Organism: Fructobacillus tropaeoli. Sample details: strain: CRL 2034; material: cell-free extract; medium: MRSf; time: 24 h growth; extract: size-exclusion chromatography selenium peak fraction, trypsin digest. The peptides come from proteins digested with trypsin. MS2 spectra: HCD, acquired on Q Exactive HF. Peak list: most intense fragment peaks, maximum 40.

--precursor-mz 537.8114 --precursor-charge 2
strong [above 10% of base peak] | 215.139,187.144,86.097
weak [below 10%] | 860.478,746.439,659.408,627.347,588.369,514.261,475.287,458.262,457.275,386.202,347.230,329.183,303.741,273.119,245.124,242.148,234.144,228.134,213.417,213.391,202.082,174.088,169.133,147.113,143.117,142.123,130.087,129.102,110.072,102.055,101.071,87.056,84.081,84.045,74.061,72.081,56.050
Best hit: TINSALQLSK
P(correct): 0.99
Could also be: none
Mods: none
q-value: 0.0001
Protein: Ribonucleoside-diphosphate reductase (FTRO_0060910, A0A3F3H4H7)
Taxon: Fructobacillus tropaeoli
Measured neutral mass: 1073.608 Da
Residues whose order the peaks leave open: T1-I2
Peak labels: y1 +K (147.113), y2 +S (234.144), y3 +L (347.230), y4 +Q (475.287), y5 +L (588.369), y6 +A (659.408), y7 +S (746.439), y8 +N (860.478), b2 +TI (215.139), b3 +N (329.183), y1-H2O (129.102), y1-NH3 (130.087), y4-H2O (457.275), y4-NH3 (458.262), a1 (74.061), a2 (187.144), int. NS-CO (174.088), int. NS (202.082), int. IN (228.134), int. LQ (242.148), int. NSA (273.119), int. INSA (386.202), imm. Q-NH3 (84.045), imm. K-NH3 (84.081), imm. L/I (86.097), imm. N (87.056), imm. Q (101.071)